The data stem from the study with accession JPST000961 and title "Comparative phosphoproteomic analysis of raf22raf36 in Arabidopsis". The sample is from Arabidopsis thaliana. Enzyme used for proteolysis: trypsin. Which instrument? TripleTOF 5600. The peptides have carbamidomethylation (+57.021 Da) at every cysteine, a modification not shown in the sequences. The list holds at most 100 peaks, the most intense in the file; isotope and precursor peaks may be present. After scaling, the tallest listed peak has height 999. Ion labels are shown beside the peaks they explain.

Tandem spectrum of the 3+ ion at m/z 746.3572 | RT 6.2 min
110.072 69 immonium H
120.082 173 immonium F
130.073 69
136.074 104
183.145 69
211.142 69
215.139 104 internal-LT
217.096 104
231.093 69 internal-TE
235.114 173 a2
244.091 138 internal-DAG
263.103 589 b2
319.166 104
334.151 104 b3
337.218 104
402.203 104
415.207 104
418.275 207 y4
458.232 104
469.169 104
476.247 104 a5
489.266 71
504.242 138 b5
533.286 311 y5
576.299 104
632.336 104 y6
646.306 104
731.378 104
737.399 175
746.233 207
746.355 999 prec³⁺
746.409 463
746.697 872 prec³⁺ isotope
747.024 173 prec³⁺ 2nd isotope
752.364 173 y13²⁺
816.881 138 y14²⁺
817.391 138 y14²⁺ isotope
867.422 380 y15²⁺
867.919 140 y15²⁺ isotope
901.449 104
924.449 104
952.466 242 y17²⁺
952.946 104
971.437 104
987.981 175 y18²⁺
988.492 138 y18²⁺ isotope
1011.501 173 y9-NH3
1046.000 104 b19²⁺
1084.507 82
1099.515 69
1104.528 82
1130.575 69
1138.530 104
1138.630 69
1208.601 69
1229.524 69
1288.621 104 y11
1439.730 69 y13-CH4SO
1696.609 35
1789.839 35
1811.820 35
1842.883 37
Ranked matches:
  FDAGLTESQM[+15.9949]IQHMVDLASK (prob. 75%)
  FDAGLTESQMIQHM[+15.9949]VDLASK (prob. 25%)
The fragments leave the site open.
Precursor neutral mass: 2236.050 Da